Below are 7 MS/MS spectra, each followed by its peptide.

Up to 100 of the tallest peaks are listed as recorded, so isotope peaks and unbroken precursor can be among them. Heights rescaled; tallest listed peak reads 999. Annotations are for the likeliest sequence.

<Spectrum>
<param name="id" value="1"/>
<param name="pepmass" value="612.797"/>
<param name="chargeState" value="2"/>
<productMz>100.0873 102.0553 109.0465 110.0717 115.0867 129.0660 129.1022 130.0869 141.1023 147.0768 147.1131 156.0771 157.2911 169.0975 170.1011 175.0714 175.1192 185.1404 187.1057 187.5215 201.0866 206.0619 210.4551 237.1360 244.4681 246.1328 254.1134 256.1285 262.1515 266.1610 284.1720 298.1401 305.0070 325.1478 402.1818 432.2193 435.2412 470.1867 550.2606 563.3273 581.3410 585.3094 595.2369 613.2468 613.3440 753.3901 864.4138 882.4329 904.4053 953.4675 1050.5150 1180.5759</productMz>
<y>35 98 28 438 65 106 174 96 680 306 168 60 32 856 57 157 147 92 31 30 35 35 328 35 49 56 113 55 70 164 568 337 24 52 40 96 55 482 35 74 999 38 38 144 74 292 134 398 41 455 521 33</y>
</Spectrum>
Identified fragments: 147.11: y1 +K, 284.17: y2 +H, 581.34: y5 +PTV, 753.39: y7 +GD, 882.43: y8 +E, 953.47: y9 +A, 1050.52: y10 +P, 175.07: b2 +SS, 129.10: y1-H2O, 130.09: y1-NH3, 266.16: y2-H2O, 563.33: y5-H2O, 864.41: y8-H2O, 254.11: b3-H2O, 325.15: b4-H2O, 147.08: a2, 141.10: internal PA-CO, 169.10: internal PA, 201.09: internal AE, 237.14: internal VH, 256.13: internal SPA, 298.14: internal PAE, 470.19: internal PAEGD, 102.06: imm E, 110.07: imm H, 170.10: internal PA isotope
Best hit: SSPAEGDPTVHK (prob. 0.99)
Molecular formula: C51H81N15O20
Calculated monoisotopic mass: 1223.5782 Da
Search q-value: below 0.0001
Source protein: 2-oxoglutarate dehydrogenase E1 component (odhA, P23129)
Neutral mass: 1223.579 Da

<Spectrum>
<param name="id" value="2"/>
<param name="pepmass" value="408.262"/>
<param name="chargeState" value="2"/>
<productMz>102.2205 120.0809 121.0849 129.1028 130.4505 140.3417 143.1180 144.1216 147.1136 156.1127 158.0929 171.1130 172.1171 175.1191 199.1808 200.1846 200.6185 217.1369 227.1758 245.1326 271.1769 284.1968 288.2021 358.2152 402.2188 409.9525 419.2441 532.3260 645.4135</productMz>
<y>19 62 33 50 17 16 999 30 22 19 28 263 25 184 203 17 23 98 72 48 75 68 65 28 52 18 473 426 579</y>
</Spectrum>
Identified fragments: 175.12: y1 +R, 288.20: y2 +I, 419.24: y3 +M, 532.33: y4 +I, 645.41: y5 +L, 171.11: b2 +GI, 284.20: b3 +L, 158.09: y1-NH3, 271.18: y2-NH3, 402.22: y3-NH3, 143.12: a2, 199.18: internal IL-CO, 217.14: internal IM-CO, 227.18: internal IL, 245.13: internal IM, 358.22: internal LIM, 144.12: a2 isotope, 172.12: b2 isotope, 200.18: internal IL-CO isotope
Best hit: GILIMIR (prob. 0.99)
Molecular formula: C37H70N10O8S
Calculated monoisotopic mass: 814.5099 Da
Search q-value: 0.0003
Source protein: Thiamine pyrophosphokinase (thiN, O34664)
Neutral mass: 814.509 Da

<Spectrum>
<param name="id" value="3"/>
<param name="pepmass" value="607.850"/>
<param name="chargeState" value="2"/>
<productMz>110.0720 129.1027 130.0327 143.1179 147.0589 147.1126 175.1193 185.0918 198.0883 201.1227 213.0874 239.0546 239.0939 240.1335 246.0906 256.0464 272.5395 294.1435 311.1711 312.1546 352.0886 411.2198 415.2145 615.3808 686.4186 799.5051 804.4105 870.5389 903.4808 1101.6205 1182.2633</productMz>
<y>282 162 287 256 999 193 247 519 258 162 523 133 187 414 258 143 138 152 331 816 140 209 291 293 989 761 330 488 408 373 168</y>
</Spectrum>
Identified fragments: 175.12: y1 +R, 615.38: y5, 686.42: y6 +A, 799.51: y7 +I, 870.54: y8 +A, 1101.62: y10 +GC[+71.0371], 143.12: a2
Best hit: IGC[+71.0371]AIAIDVLR (prob. 0.90)
Source protein: Putative aminopeptidase YsdC (ysdC, P94521)
Neutral mass: 1213.685 Da

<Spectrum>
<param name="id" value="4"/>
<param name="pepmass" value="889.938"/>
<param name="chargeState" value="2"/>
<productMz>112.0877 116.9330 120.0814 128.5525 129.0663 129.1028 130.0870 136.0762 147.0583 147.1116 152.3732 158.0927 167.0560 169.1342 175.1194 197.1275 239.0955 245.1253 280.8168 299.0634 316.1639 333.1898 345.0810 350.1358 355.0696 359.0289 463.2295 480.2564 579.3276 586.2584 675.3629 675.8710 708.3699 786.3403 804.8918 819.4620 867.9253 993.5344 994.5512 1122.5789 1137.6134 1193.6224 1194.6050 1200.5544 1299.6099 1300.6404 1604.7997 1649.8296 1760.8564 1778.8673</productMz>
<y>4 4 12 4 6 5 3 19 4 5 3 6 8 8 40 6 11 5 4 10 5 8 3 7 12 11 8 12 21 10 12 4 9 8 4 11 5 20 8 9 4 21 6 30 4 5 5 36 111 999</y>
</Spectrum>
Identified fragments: 175.12: y1 +R, 333.19: y3 +AS, 480.26: y4 +F, 579.33: y5 +V, 708.37: y6 +E, 993.53: y9 +TAL, 1122.58: y10 +E, 1193.62: y11 +A, 675.36: y12 2+ +R, 1649.83: y15 +GNE, 586.26: b5, 786.34: b7 +AE, 1200.55: b11, 1299.61: b12 +V, 158.09: y1-NH3, 245.13: y2-NH3, 316.16: y3-NH3, 463.23: y4-NH3, 1778.87: precursor, 112.09: imm R-NH3, 120.08: imm F
Best hit: EGNERAETALEVFASR (prob. 0.90)
Molecular formula: C74H119N23O28
Calculated monoisotopic mass: 1777.8595 Da
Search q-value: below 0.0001
Source protein: Acetate kinase (ackA, P37877)
Neutral mass: 1777.861 Da

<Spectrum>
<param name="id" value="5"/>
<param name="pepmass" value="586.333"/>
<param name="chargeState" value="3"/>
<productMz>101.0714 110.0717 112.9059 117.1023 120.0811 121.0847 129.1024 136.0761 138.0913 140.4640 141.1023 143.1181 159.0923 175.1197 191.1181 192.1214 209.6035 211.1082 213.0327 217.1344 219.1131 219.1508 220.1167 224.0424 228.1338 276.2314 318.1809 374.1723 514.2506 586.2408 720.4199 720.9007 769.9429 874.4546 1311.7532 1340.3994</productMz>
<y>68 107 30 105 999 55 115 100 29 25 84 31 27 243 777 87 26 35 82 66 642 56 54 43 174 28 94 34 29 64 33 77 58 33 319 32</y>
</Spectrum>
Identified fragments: 175.12: y1 +R, 1311.75: y11, 769.94: y13 2+ +VQ, 219.11: b2 +AF, 318.18: b3 +V, 191.12: a2, 228.13: internal VQ, 374.17: internal PFE, 101.07: imm Q, 120.08: imm F, 121.08: imm F isotope, 192.12: a2 isotope, 220.12: b2 isotope
Best hit: AFVQPFELNRAPLVR (prob. 0.90)
Molecular formula: C82H129N23O20
Calculated monoisotopic mass: 1755.9784 Da
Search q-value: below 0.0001
Source protein: Surfactin synthase subunit 2 (srfAB, Q04747)
Neutral mass: 1755.977 Da

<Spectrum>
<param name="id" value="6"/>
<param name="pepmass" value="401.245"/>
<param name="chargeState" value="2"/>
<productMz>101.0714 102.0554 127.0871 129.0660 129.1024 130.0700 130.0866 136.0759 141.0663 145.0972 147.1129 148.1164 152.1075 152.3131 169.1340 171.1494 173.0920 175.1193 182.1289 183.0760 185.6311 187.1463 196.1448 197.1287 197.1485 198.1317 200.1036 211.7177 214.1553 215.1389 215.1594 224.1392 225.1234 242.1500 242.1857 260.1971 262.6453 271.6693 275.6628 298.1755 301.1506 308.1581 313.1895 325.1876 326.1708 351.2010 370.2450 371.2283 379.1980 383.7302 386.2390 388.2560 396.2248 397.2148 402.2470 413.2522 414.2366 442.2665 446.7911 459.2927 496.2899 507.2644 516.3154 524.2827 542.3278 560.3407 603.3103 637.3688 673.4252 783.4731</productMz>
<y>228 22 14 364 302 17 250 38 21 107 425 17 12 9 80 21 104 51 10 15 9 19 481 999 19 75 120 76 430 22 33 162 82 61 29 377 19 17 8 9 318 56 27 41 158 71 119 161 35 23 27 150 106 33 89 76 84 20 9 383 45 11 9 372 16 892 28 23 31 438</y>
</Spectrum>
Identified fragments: 147.11: y1 +K, 260.20: y2 +I, 388.26: y3 +Q, 459.29: y4 +A, 560.34: y5 +T, 673.43: y6 +I, 242.15: b2 +QI, 414.24: b4 +TA, 129.10: y1-H2O, 130.09: y1-NH3, 242.19: y2-H2O, 370.25: y3-H2O, 371.23: y3-NH3, 442.27: y4-NH3, 542.33: y5-H2O, 271.67: y5-H2O 2+, 224.14: b2-H2O, 225.12: b2-NH3, 325.19: b3-H2O, 326.17: b3-NH3, 396.22: b4-H2O, 524.28: b5-H2O, 637.37: b6-H2O, 101.07: a1, 214.16: a2, 386.24: a4, 145.10: internal TA-CO, 173.09: internal TA, 187.15: internal IT-CO, 197.13: internal IT-H2O, 200.10: internal AQ, 215.14: internal IT, 301.15: internal TAQ, 313.19: internal AQI, 148.12: y1 isotope, 198.13: internal IT-H2O isotope, 215.16: a2 isotope
Best hit: QITAQIK (prob. 0.99)
Molecular formula: C35H64N10O11
Calculated monoisotopic mass: 800.4756 Da
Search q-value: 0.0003
Source protein: Surfactin synthase subunit 2 (srfAB, Q04747)
Neutral mass: 800.475 Da

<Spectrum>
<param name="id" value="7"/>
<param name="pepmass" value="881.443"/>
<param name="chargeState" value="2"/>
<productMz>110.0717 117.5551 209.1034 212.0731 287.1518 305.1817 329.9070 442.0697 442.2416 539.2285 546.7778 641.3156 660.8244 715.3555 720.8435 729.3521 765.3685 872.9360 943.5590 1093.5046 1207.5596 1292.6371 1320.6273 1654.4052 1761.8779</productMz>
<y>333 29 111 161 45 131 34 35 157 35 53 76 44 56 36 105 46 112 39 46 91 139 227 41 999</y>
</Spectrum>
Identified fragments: 305.18: y3 +ASK, 442.24: y4 +H, 641.32: b5, 1093.50: b9, 1207.56: b10 +N, 1320.63: b11 +L, 660.82: b11 2+, 729.35: b12 2+ +H, 287.15: b2-NH3, 720.84: b12-NH3 2+, 872.94: precursor-NH3 2+, 1761.88: precursor, 209.10: internal AH, 110.07: imm H
Best hit: FRAHEHSVENLHASK (prob. 0.90)
Molecular formula: C76H116N26O23
Calculated monoisotopic mass: 1760.8707 Da
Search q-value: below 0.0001
Source protein: Ferredoxin--NADP reductase 2 (yumC, O05268)
Neutral mass: 1760.871 Da

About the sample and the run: Material from Bacillus subtilis subsp. subtilis str. 168 was analysed. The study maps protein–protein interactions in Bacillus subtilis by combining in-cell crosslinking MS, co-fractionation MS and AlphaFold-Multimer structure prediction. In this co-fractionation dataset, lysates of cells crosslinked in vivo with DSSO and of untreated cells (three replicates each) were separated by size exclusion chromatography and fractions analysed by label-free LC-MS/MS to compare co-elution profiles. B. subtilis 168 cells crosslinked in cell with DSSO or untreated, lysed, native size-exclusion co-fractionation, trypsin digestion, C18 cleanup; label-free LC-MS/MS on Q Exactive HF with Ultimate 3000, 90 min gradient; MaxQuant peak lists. Proteolysis: trypsin.